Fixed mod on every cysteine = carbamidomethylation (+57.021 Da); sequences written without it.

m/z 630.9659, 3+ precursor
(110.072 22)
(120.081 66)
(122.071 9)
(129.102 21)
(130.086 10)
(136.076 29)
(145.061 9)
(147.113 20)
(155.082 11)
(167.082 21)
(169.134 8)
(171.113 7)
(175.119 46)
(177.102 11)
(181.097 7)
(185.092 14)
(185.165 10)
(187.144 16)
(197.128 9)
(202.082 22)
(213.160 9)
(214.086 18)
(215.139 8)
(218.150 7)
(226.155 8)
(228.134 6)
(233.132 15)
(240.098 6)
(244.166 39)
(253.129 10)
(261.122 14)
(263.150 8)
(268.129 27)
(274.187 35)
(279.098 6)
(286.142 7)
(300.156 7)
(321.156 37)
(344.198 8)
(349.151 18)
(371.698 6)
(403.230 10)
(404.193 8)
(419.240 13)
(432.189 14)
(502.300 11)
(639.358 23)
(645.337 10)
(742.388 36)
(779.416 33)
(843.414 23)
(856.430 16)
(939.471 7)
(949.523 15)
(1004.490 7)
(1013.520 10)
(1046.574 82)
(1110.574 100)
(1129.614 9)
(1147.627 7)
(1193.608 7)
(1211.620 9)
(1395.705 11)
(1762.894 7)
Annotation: y1 +R (175.119) | y2 +V (274.187) | y3 +E (403.230) | y4 +V (502.300) | y5 +H (639.358) | y7 +GM[Oxidation] (843.414) | y9 +GI (1013.520) | y10 +P (1110.574) | y11 +T (1211.620) | y13 +PS (1395.705) | b2 +SG (145.061) | b3 +G (202.082) | b4 +F (349.151) | y7-CH4SO (779.416) | y8-NH3 (939.471) | y9-CH4SO (949.523) | y10-CH4SO (1046.574) | y11-CH4SO (1147.627) | y11-H2O (1193.608) | b5-CH4SO (432.189) | a4 (321.156) | internal GIG (228.134) | internal PST-H2O (268.129) | internal PST (286.142) | immonium H (110.072) | immonium F (120.081)
Call: SGGFM[Oxidation]PSTPGIGM[Oxidation]HVEVR
How sure: 99%
Elemental formula: C80H127N23O26S2
Precursor mass error: -0.3 ppm
Bonds covered: 13 of 17
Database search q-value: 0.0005
Neutral mass: 1889.876 Da
Order taken from the database: S1-G2, P6-S7, G10-I11, G12-M13

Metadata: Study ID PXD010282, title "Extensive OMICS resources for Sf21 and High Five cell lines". The study's record names Spodoptera frugiperda and Trichoplusia ni. Sample details: strain: Sf21; material: cells; extract: tryptic peptides, high pH reversed-phase prefractionated; method: MaxQuant Andromeda peak list, HCD FTMS. Proteins were proteolysed with trypsin. Charge deconvolution was applied to those fragments whose charge was readable.